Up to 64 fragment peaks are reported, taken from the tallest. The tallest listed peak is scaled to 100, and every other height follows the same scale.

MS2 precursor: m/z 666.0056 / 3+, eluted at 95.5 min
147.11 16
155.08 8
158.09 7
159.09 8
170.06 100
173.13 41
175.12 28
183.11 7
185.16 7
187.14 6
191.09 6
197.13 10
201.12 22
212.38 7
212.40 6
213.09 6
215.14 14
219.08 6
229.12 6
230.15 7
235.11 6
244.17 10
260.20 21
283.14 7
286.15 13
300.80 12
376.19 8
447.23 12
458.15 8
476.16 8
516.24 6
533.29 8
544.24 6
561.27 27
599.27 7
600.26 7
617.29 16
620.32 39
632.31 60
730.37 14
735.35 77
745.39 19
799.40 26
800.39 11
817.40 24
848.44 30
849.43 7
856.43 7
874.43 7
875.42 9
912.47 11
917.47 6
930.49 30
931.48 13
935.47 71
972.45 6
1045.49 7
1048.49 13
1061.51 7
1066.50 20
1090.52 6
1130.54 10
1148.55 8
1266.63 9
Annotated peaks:
147.11 → y1 +K
260.20 → y2 +I
533.29 → y5 +GSE
620.32 → y6 +S
735.35 → y7 +D
848.44 → y8 +I
935.47 → y9 +S
1066.50 → y10 +M
1266.63 → y12 +SL
230.15 → b2 +TK
516.24 → b5 +GDN
617.29 → b6 +T
730.37 → b7 +I
817.40 → b8 +S
930.49 → b9 +L
1061.51 → b10 +M
1148.55 → b11 +S
917.47 → y9-H2O
1048.49 → y10-H2O
875.42 → y17-NH3++
599.27 → b6-H2O
600.26 → b6-NH3
799.40 → b8-H2O
800.39 → b8-NH3
912.47 → b9-H2O
1130.54 → b11-H2O
173.13 → int IS-CO
183.11 → int IS-H2O
187.14 → int TI-CO
191.09 → int MS-CO
197.13 → int TI-H2O
201.12 → int IS
215.14 → int TI
219.08 → int MS
229.12 → int ID
Proposed sequence: TKGDNTISLMSIDSGSEIK (prob. 90%)
Mods: none | Monoisotopic mass: 1994.9830 Da | Error: +6.0 ppm | Cleavages seen: 13 of 18 | Precursor neutral mass: 1994.995 Da | Order taken from the database: T1-K2, G3-N5, G15-E17

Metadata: Source organism: Rattus norvegicus. Recorded for this sample: strain: Sprague-Dawley; material: liver; treatment: none (standard diet alone); dose: 0 mg/kg body weight; medium: standard diet; time: 12 weeks. Digestion enzyme: trypsin. Spectra were recorded on Q Exactive using HCD fragmentation.